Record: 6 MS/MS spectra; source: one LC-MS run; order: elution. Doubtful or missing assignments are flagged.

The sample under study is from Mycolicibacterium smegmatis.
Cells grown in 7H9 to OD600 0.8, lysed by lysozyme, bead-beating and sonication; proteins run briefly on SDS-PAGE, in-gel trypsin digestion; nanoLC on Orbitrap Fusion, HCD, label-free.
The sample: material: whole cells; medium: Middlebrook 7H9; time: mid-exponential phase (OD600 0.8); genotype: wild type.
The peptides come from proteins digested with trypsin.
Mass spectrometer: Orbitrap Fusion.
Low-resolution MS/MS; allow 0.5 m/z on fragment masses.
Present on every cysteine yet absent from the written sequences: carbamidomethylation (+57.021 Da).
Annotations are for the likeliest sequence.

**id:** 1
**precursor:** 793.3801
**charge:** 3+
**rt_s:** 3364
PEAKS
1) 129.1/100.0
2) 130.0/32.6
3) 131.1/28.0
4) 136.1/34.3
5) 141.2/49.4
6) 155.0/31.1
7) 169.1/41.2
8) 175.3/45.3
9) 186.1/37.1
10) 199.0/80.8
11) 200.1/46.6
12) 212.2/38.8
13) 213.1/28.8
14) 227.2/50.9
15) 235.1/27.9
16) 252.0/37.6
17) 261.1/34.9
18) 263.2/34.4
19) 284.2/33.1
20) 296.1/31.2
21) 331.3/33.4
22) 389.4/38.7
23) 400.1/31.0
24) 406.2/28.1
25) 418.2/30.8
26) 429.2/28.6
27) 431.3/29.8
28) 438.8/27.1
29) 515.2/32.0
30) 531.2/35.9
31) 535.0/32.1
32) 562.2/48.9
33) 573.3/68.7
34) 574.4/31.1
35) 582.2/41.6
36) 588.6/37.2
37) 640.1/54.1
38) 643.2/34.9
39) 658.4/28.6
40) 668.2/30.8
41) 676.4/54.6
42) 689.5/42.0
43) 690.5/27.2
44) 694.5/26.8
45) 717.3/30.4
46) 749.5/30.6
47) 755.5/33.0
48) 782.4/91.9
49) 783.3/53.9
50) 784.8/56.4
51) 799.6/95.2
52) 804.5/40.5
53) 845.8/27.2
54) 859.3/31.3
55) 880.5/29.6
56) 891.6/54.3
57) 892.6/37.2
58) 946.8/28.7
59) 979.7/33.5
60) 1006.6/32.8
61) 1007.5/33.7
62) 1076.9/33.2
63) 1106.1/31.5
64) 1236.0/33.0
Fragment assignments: y3 +IAK = 331.3, y7 = 689.5, y8 +D = 804.5, y9 +S = 891.6, y10 +D = 1006.6, y21(3+) = 717.3, b7 = 782.4, b17(2+) = 845.8, b8-H2O(2+) = 431.3, b6 or y20(3+) = 668.2, imm Y = 136.1, b7 13C = 783.3, y9 13C = 892.6
Plausible peptides:
1) DGGFKYNPPNGGPADSDATSVIAK (90%)
Precursor mass error: -0.1 ppm
Matched intensity: 21%
Precursor neutral mass: 2377.118 Da
Stretches of unproven order: D1-G3, F4-N7, P8-A14, A18-V21, I22-K24

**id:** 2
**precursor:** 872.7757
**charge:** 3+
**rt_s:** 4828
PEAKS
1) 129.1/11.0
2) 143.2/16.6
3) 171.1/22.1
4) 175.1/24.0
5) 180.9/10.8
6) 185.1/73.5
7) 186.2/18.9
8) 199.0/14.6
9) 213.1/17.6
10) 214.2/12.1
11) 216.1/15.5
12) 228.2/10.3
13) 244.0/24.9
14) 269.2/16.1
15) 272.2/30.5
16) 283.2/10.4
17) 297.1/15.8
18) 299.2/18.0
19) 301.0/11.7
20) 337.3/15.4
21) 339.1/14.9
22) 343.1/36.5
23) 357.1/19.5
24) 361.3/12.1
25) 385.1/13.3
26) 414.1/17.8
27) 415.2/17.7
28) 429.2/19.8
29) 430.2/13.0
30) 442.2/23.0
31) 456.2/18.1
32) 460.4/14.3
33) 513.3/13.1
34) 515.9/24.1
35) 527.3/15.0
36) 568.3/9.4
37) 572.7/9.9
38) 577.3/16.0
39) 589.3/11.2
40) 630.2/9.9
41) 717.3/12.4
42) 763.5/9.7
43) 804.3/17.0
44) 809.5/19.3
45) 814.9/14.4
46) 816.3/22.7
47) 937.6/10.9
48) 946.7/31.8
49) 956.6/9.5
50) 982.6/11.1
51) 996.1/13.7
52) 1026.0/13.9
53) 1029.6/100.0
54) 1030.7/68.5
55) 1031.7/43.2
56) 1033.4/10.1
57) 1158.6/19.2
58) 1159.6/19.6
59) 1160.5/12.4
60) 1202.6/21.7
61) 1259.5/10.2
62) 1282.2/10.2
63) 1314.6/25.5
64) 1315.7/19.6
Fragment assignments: y1 +R = 175.1, y2 +W = 361.3, y3 +V = 460.4, y5 +EQ = 717.3, y6 +S = 804.3, y8 +PQ = 1029.6, y9 +E = 1158.6, y11 +GV = 1314.6, y14(2+) +GKE = 814.9, y21(3+) = 763.5, b2 +VL = 213.1, b4 +DG = 385.1, b5 +A = 456.2, y2-H2O = 343.1, y3-H2O = 442.2, a2 = 185.1, a6 = 527.3, y8 13C = 1030.7, y11 13C = 1315.7
Plausible peptides:
1) VLDGAVAVFDGKEGVEPQSEQVWR via the M+1 peak (90%)
Matched intensity: 42%
Precursor neutral mass: 2615.305 Da (M+1 peak)
Stretches of unproven order: V1-L2, V6-D10, G11-E13, G14-V15, P17-Q18, E20-Q21

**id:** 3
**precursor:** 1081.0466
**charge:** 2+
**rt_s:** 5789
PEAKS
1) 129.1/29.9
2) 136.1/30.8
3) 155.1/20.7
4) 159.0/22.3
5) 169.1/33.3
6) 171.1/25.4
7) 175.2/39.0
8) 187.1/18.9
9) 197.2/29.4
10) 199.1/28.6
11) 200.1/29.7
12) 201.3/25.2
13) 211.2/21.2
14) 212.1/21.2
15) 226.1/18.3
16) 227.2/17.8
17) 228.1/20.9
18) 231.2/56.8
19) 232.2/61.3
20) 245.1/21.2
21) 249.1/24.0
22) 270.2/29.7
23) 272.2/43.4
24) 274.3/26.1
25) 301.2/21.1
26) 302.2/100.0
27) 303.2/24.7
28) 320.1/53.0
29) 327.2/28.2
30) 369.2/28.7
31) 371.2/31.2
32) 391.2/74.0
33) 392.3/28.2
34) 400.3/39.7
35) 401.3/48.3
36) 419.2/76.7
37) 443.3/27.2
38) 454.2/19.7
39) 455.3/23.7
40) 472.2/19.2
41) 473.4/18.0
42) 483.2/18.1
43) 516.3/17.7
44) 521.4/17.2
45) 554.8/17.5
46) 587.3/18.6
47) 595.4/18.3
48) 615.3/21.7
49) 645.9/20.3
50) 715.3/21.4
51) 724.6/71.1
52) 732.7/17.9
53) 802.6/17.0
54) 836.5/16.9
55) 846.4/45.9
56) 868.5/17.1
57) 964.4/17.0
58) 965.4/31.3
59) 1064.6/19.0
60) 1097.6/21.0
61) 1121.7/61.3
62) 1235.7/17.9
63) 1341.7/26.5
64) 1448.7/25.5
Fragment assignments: y1 +R = 175.2, y3 +MI = 419.2, b9 = 965.4, y2-H2O = 270.2, y3-H2O = 401.3, y4-H2O = 516.3, y5-H2O = 615.3, y9-NH3 = 1064.6, a2 = 272.2, a3 = 369.2, a5 = 595.4, y6-NH3 or b13(2+) = 715.3
Plausible peptides:
1) WIPLLNGNGDDPHVVDMIR (30%)
Precursor neutral mass: 2160.079 Da

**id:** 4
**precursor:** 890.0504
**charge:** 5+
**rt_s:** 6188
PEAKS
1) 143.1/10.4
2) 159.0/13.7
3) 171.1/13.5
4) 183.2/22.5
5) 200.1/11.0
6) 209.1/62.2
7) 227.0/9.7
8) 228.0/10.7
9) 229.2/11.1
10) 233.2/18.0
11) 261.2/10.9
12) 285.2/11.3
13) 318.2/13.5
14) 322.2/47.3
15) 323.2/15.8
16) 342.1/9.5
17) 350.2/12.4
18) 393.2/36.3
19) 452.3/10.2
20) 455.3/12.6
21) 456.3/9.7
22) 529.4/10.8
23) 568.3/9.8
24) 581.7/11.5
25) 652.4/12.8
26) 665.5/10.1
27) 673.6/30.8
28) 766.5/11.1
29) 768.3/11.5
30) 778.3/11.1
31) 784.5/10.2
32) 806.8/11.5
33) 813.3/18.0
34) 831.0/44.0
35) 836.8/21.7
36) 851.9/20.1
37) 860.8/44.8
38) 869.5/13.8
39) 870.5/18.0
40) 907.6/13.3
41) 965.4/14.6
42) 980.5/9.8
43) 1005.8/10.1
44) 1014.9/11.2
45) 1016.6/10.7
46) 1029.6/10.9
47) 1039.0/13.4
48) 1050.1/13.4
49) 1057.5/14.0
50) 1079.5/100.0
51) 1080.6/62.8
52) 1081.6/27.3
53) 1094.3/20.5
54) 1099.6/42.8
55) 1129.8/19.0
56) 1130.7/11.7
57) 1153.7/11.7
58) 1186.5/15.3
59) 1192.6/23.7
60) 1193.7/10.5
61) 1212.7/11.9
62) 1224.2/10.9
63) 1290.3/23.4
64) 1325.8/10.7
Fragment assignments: y5 = 768.3, y6 +T = 869.5, y8 +PI = 1079.5, y9 +L = 1192.6, b2 +AH = 209.1, b3 +L = 322.2, b4 +A = 393.2, b7 +PYL = 766.5, b10 +PGH = 1057.5, b10(2+) = 529.4, b23(3+) = 813.3, b25(2+) +AA = 1290.3, b25(3+) = 860.8, y7-NH3 = 965.4, imm W = 159.0, y8 13C = 1080.6, y9 13C = 1193.7
Plausible peptides:
1) AHLAPYLPGHPLADELSDDHTVSAAPYGSASILPITWMYIR (90%)
Precursor mass error: +0.0 ppm
Matched intensity: 43%
Precursor neutral mass: 4445.216 Da
Stretches of unproven order: A1-H2, P5-L7, P8-H10, P11-S23, P26-I32, P34-I35, W37-R41

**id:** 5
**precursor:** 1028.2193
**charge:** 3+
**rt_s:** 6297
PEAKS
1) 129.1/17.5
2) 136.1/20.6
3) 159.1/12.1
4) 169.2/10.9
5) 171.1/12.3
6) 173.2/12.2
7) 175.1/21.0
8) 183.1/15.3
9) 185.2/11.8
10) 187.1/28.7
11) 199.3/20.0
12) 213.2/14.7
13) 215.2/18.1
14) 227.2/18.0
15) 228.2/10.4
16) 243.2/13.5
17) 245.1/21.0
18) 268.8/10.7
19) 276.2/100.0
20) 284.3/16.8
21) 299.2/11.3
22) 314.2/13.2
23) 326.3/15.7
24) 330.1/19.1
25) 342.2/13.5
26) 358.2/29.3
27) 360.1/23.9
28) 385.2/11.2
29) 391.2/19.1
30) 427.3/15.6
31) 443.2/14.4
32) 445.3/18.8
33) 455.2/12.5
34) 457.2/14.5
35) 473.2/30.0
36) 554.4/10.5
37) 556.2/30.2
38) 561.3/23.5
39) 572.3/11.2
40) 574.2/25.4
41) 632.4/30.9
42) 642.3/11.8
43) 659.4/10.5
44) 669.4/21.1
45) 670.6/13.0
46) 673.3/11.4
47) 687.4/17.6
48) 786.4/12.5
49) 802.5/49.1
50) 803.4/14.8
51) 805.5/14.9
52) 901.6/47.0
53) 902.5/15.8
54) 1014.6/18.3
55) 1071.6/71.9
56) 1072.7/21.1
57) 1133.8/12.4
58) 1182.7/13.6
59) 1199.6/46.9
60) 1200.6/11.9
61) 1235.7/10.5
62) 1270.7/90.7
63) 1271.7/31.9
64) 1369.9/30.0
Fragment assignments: y1 +R = 175.1, y6 = 673.3, y7 +E = 802.5, y8 +V = 901.6, y20(2+) = 1071.6, b19(2+) = 1014.6, b3-NH3 = 326.3, a1 = 129.1, a7 = 687.4, b7(2+) or y3-NH3 = 358.2, imm W = 159.1, y7 13C = 803.4, y8 13C = 902.5
Plausible peptides:
1) REGDLGSILRWFVAGTLGVGPVENALAER (85%)
Precursor mass error: +0.0 ppm
Matched intensity: 24%
Precursor neutral mass: 3081.636 Da
Stretches of unproven order: R1-L9, R10-V19, G20-P21, N24-E28

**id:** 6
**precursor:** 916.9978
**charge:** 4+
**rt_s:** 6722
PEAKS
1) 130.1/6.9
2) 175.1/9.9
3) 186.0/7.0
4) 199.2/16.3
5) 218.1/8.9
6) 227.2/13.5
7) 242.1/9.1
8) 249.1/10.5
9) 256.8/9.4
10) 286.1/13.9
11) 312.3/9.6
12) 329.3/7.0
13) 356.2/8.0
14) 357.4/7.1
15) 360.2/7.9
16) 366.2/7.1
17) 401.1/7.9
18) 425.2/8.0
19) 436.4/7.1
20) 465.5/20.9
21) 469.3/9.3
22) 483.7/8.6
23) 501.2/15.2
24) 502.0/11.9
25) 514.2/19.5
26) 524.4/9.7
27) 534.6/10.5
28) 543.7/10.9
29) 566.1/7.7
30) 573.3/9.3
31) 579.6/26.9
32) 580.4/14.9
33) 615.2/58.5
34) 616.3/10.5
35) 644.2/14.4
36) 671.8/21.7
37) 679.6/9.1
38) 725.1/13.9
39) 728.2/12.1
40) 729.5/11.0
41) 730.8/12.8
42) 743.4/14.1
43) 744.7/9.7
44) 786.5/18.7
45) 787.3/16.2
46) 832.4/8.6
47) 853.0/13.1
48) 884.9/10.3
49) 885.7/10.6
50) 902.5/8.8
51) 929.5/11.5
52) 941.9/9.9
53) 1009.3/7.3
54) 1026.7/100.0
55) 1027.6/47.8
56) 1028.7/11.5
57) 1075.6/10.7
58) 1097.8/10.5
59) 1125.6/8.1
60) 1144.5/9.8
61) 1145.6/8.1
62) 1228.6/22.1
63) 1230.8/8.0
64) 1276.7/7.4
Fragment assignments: y1 +R = 175.1, y8 = 832.4, y9 +P = 929.5, y9(2+) = 465.5, y10 +P = 1026.7, y11 +V = 1125.6, y18(2+) = 884.9, y19(2+) +I = 941.9, b2 +LI = 227.2, b12 = 1228.6, b12(2+) = 615.2, a2 = 199.2, y10 13C = 1027.6
Plausible peptides:
1) LIQM[Oxidation]EGPSTIAAIILESIPGTAGIM[Oxidation]VPPPGYLAGVR (90%)
Precursor mass error: +0.0 ppm
Matched intensity: 38%
Precursor neutral mass: 3663.962 Da
Stretches of unproven order: Q3-A12, I13-S17, P19-M25, P29-V35